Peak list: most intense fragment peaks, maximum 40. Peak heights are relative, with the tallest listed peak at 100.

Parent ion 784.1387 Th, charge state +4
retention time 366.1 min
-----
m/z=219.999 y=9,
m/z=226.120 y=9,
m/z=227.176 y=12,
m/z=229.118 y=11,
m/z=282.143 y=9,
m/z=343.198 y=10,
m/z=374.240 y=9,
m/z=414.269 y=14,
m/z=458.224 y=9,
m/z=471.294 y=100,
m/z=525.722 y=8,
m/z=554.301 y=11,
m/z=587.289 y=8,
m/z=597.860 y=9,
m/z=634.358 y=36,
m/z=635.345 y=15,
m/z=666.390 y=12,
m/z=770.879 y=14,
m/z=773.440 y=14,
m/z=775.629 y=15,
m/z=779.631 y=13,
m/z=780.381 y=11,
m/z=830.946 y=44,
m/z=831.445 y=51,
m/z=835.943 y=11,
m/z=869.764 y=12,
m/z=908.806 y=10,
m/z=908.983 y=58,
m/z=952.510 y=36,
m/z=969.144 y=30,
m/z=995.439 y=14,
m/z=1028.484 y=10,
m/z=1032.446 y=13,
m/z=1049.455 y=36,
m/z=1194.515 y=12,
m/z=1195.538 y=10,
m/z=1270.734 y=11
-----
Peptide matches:
1. EVAIDHEEGSYSGVDVDKVDLNKYPGLGK 90%
PTMs: none
Molecular formula: C137H213N35O49
Theoretical neutral mass: 3132.5251 Da
Share of listed intensity explained: 70%
Backbone bonds with an ion: 9 of 28
Residues the ladder does not order: E1-V2, A3-Y11, G13-V14, V16-D17, K18-K23, G26-K29
Peak annotations:
  374.240 y4
  471.294 y5
  634.358 y6
  666.390 y12 2+
  773.440 y14 2+
  830.946 y15 2+
  554.301 y15 3+
  908.983 y17 2+
  952.510 y18 2+
  635.345 y18 3+
  969.144 y27 3+
  229.118 b2
  282.143 b3-H2O
  1049.455 b10-H2O
  779.631 precursor-H2O 4+
  343.198 internal VDK
  458.224 internal DVDK
  831.445 y15 2+ isotope

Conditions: Source organism: Trichoplax sp. H2. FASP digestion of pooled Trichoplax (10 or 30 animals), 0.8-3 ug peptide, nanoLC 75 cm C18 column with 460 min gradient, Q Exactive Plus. Recorded for this sample: material: whole animals. The peptides come from proteins digested with trypsin. The fragments were produced by HCD.